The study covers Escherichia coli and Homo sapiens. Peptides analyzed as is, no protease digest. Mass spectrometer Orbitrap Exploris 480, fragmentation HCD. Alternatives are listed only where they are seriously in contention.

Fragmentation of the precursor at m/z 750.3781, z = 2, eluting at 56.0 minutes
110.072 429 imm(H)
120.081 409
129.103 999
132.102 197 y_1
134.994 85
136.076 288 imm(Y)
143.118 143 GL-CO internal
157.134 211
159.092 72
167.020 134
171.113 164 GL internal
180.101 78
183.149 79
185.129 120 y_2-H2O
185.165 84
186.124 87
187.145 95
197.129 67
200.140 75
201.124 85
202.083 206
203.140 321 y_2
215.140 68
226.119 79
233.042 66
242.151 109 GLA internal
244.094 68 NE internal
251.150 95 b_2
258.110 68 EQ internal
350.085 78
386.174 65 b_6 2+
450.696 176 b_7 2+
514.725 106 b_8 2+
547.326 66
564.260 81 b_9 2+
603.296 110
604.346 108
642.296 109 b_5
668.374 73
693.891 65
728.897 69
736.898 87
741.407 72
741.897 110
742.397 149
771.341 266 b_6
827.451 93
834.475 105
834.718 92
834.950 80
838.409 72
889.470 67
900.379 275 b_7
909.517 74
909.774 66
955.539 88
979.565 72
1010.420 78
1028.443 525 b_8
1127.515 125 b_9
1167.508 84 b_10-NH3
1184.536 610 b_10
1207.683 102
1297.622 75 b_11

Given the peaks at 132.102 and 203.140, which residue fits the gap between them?
It works out to 71.038, which fits alanine (A) (residue mass 71.037).

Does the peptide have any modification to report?
Nope.

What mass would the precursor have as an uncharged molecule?
Result 1498.742 Da; calc: (m/z − 1.00728) × 2.

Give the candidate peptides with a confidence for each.
HLYNNEEQVGLAI - near certain

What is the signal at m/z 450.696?
m/z 450.696 represents b_7 2+, namely the first 7 residues (HLYNNEE), charge 2+.